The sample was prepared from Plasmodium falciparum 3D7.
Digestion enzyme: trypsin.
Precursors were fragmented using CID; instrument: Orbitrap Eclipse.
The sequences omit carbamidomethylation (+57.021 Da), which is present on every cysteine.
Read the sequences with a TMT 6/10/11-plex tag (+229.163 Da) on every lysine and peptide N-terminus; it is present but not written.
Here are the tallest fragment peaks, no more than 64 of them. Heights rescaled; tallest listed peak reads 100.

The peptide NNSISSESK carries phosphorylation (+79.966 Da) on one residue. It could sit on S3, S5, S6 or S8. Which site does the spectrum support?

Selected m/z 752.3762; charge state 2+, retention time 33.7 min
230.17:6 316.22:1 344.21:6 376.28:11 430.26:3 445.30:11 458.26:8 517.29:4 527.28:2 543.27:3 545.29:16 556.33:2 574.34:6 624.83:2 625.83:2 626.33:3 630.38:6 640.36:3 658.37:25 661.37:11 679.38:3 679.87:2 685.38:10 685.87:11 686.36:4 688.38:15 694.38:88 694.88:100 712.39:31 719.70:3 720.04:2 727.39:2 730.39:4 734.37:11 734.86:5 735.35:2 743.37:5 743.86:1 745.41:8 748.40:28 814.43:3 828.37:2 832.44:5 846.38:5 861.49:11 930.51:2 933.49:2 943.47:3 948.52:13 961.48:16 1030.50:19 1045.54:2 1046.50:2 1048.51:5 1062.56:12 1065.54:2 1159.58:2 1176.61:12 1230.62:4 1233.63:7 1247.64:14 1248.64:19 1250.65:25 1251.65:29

The evidence from y2 at 543.27, b6 at 832.44 and b7 at 961.48 fits S8 and not S6. Ion(s) b5 at 745.41, b6 at 832.44 and b7 at 961.48: match for S8, no match for S5. The signal assigned to b3 at 545.29, b4 at 658.37 and b7 at 961.48 is compatible with S8 and not with S3. The site of modification is S8; the peptide is NNSISSES(+79.97)K.

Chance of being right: 0.99
Labelled peaks:
230.17: tag ion
316.22: a1
344.21: b1
376.28: y1
430.26: a2
445.30: y2-H3PO4
458.26: b2
517.29: a3
527.28: b3-H2O
543.27: y2
545.29: b3
574.34: y3-H3PO4
630.38: a4
640.36: b4-H2O
658.37: b4
661.37: y4-H3PO4
727.39: b5-H2O
743.37: p-H2O 2+
743.86: p-NH3 2+
745.41: b5
748.40: y5-H3PO4
814.43: b6-H2O
828.37: y5-H2O
832.44: b6
846.38: y5
861.49: y6-H3PO4
933.49: a7
943.47: b7-H2O
948.52: y7-H3PO4
961.48: b7
1030.50: b8-H3PO4
1046.50: y7
1062.56: y8-H3PO4